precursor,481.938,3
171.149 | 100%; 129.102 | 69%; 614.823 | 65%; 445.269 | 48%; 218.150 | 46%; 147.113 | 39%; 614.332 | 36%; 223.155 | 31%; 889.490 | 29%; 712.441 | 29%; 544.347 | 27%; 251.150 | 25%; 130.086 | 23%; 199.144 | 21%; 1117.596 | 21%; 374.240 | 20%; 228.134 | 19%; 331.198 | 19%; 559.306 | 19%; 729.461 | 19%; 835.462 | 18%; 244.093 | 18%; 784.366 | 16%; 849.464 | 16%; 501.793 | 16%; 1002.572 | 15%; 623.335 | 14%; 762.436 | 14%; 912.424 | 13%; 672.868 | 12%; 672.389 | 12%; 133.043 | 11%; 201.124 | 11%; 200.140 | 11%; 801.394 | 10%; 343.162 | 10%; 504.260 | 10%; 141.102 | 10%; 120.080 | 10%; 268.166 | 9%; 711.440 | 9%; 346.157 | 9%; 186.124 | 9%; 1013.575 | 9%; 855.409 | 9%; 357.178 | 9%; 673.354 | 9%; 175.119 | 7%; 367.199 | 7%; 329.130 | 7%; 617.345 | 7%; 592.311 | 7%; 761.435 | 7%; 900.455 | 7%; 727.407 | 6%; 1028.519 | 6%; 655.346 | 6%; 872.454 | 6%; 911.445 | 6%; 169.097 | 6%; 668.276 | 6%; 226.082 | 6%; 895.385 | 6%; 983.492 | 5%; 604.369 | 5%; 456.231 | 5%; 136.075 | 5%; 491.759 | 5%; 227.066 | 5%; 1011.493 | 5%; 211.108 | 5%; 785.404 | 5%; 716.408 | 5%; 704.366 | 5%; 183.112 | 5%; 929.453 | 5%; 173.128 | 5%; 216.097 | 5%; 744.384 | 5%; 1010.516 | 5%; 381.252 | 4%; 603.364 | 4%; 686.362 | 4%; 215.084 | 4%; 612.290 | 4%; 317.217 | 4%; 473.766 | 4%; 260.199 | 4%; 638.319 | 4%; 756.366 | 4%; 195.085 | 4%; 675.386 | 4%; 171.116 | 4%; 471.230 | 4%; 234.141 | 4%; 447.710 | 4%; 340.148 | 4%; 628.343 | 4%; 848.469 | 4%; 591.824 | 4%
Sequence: VVQDLC(cam)K(cam)VAGVAK
Estimated probability: 90%
Modified residues: carbamidomethylation on C6 and carbamidomethylation on K7; Theoretical neutral mass: 1442.7915 Da; Protein's organism: Mus musculus; Neutral mass: 1442.792 Da
Annotated peaks: y1 +K 147.113, y2 +A 218.150, y3 +V 317.217, y4 +G 374.240, y5 +A 445.269, y6 +V 544.347, y7 +K(cam) 729.461, y8 +C(cam) 889.490, y9 +L 1002.572, y9++ 501.793, y10 +D 1117.596, y10++ 559.306, y11++ +Q 623.335, y12++ +V 672.868, b2 +VV 199.144, b7 900.455, y1-H2O 129.102, y1-NH3 130.086, y2-H2O 200.140, y2-NH3 201.124, y7-NH3 712.441, y8-NH3 872.454, y11-H2O++ 614.332, y11-NH3++ 614.823, b8-NH3++ 491.759, a2 171.149, int. QD-CO 216.097, int. VQ 228.134, int. QD 244.093, int. VQD 343.162, int. QDL 357.178, immonium C(cam) 133.043

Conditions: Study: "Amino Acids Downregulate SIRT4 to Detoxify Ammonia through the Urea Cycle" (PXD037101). The sample is from Mus musculus. Conditions of this sample: material: liver; extract: carbamyl-lysine peptide immunoenrichment. The proteins were cleaved with trypsin. Fragment spectra were generated by HCD and measured on Orbitrap Fusion Lumos.